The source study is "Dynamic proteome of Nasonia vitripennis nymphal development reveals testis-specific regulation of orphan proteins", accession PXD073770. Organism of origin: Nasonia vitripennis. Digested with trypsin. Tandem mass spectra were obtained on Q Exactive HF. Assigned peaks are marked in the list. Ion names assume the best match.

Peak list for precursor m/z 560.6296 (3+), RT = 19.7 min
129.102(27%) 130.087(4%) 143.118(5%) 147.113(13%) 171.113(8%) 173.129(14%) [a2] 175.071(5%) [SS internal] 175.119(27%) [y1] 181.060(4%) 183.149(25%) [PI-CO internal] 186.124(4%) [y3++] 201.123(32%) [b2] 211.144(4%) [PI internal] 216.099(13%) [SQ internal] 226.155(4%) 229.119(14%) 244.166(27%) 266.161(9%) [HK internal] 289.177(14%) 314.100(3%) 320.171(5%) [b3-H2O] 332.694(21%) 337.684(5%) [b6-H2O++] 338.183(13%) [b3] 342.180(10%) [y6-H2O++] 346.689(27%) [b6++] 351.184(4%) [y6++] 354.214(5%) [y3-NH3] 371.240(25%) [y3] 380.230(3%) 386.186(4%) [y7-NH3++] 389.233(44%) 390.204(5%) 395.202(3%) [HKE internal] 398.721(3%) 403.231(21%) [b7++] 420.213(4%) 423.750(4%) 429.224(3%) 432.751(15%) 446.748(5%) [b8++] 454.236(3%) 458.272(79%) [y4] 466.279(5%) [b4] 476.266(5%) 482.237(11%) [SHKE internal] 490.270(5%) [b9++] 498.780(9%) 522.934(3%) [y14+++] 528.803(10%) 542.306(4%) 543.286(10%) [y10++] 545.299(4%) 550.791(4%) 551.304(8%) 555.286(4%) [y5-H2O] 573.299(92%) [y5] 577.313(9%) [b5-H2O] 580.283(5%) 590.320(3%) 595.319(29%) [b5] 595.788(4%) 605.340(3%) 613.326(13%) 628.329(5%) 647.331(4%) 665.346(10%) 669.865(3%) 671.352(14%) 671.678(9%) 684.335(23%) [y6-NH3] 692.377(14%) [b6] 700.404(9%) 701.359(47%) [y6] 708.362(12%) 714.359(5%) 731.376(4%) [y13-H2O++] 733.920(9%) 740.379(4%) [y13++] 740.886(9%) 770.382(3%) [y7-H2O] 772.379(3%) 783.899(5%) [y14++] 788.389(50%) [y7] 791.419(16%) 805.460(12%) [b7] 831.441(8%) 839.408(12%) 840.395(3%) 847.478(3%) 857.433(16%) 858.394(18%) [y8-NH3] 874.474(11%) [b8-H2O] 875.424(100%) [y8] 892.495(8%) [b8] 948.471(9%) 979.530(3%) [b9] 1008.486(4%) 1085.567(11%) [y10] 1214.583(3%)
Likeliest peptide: LSHKEPISSQDSPVR (99%)
Modifications: none
Formula: C71H118N22O25
Theoretical neutral mass: 1678.8638 Da
From protein: Microtubule-actin cross-linking factor 1 (A0A7M7Q4I4)
Protein positions: 4495-4509
Residues whose order the peaks leave open: P13-V14